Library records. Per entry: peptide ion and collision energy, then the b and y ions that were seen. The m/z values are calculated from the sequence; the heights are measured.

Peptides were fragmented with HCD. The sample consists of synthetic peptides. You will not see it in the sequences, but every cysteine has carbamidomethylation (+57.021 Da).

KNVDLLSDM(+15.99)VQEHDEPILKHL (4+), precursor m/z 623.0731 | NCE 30
570.32 [100] "b5+"
269.16 [57] "y2+"
903.94 [39] "y15++"
132.10 [27] "y1+"
683.41 [27] "b6+"
729.39 [27] "y12++"
457.24 [21] "b4+"
860.42 [16] "y14++"
802.91 [13] "y13++"
397.26 [11] "y3+"
720.48 [11] "y6+"
510.34 [10] "y4+"
679.86 [10] "y11++"
342.21 [9] "b3+"
360.74 [9] "y6++"
770.44 [7] "b7+"
551.31 [6] "y9++"
566.29 [6] "b10++"
787.73 [6] "y20+++"
443.24 [4] "b8++"
602.96 [4] "y15+++"
964.55 [4] "y8+"

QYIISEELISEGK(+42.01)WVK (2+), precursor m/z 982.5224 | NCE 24
875.46 [100] "y7+"
1446.75 [81] "y12+"
405.21 [57] "b3+"
988.55 [49] "y8+"
1559.83 [45] "y13+"
292.13 [38] "b2+"
1230.67 [30] "y10+"
1101.63 [29] "y9+"
659.39 [24] "y5+"
1359.72 [23] "y11+"
788.43 [21] "y6+"
976.50 [20] "b8+"
518.30 [17] "b4+"
1672.92 [16] "y14+"
432.26 [15] "y3+"
863.41 [15] "b7+"
1089.58 [13] "b9+"
246.18 [11] "y2+"
147.11 [9] "y1+"
605.33 [5] "b5+"
602.37 [4] "y4+"
734.37 [3] "b6+"

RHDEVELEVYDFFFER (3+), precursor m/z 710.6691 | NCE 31
1023.46 [100] "y7+"
1008.47 [92] "b8+"
766.35 [89] "b6+"
860.39 [68] "y6+"
745.37 [66] "y5+"
504.74 [56] "b8++"
383.68 [52] "b6++"
879.43 [36] "b7+"
1122.53 [33] "y8+"
440.22 [31] "b7++"
598.30 [30] "y4+"
861.41 [28] "y13++"
637.31 [22] "b5+"
1107.54 [22] "b9+"
451.23 [20] "y3+"
538.24 [16] "b4+"
175.12 [13] "y1+"
1251.57 [12] "y9+"
319.16 [10] "b5++"
269.62 [8] "b4++"
409.19 [8] "b3+"
554.28 [7] "b9++"
304.16 [5] "y2+"
693.32 [5] "b11++"
1385.63 [4] "b11+"
294.17 [3] "b2+"
1364.65 [3] "y10+"
1270.61 [1] "b10+"

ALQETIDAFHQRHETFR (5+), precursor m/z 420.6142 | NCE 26
481.90 [100] "y11+++"
555.78 [28] "y8++"
443.56 [26] "y10+++"
722.35 [21] "y11++"
519.60 [20] "y12+++"
487.25 [16] "y7++"
629.32 [16] "y9++"
419.88 [14] "y9+++"
370.86 [12] "y8+++"
664.83 [11] "y10++"
423.24 [8] "y3+"
543.28 [8] "b5+"
185.13 [7] "b2+"
313.19 [6] "b3+"
442.23 [5] "b4+"
553.28 [4] "y13+++"
175.12 [3] "y1+"
552.28 [3] "y4+"
689.34 [3] "y5+"

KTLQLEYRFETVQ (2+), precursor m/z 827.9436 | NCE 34
147.08 [100] "y1+"
1184.59 [98] "y9+"
1071.51 [77] "y8+"
942.47 [65] "y7+"
1312.65 [58] "y10+"
1425.74 [50] "y11+"
705.37 [41] "b11++"
654.85 [30] "b10++"
230.15 [29] "b2+"
1526.78 [26] "y12+"
246.14 [23] "y2+"
779.40 [18] "y6+"
754.91 [15] "b12++"
343.23 [14] "b3+"
1308.69 [14] "b10+"
713.42 [11] "b6+"
1032.58 [11] "b8+"
516.80 [9] "b8++"
1508.81 [9] "b12+"
1409.74 [8] "b11+"
584.38 [6] "b5+"
471.29 [5] "b4+"
590.33 [3] "b9++"

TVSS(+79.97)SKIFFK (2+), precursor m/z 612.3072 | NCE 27
201.12 [100] "b2+"
1023.49 [71] "y8+"
512.25 [38] "y8++"
147.11 [36] "y1+"
441.25 [32] "y3+"
294.18 [23] "y2+"
769.46 [20] "y6+"
930.43 [14] "b8+"
1077.50 [14] "b9+"
561.78 [13] "y9++"
936.46 [11] "y7+"
783.36 [10] "b7+"
288.16 [9] "b3+"
682.43 [8] "y5+"
670.28 [5] "b6+"

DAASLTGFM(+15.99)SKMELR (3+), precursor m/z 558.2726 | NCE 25
708.35 [100] "y12++"
608.30 [93] "y10++"
743.87 [81] "y13++"
187.07 [60] "b2+"
664.84 [51] "y11++"
557.77 [46] "y9++"
258.11 [23] "b3+"
288.20 [11] "y2+"
345.14 [11] "b4+"
529.26 [6] "y8++"
763.41 [6] "y6+"
175.12 [5] "y1+"
548.29 [4] "y4+"
417.25 [3] "y3+"
455.73 [3] "y7++"
458.22 [3] "b5+"
559.27 [2] "b6+"
779.39 [2] "y14++"
910.45 [2] "y7+"
1114.54 [2] "y9+"

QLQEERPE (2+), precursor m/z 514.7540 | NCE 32
787.36 [100] "y6+"
659.30 [81] "y5+"
530.26 [50] "y4+"
245.11 [35] "y2+"
401.21 [25] "y3+"
242.15 [14] "b2+"
900.44 [12] "y7+"
441.23 [6] "b7++"